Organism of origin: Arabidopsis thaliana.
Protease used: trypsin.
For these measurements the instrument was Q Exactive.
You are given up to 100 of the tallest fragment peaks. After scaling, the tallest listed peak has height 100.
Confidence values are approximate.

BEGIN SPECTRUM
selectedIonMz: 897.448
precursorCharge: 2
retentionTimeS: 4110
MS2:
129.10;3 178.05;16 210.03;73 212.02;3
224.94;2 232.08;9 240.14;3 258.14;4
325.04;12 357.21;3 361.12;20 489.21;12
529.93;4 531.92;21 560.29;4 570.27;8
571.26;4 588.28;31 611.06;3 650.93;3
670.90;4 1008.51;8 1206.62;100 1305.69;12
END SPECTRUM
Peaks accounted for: 1206.62 y11+, 588.28 b5+, 361.12 b3+, 489.21 b4+, 1305.69 y12+, 232.08 b2+, 570.27 b5-H2O+, 1008.51 y9+, 571.26 b5-NH3+, 258.14 internal EK, 560.29 a5+, 240.14 internal EK-H2O, 357.21 internal EKV
Proposed sequence: C[Carbamidomethyl]AEKVPTPTNSYTGIR [90%]
PTMs: carbamidomethylation on C1
Elemental formula: C76H124N22O26S
Observed mass: 1792.881 Da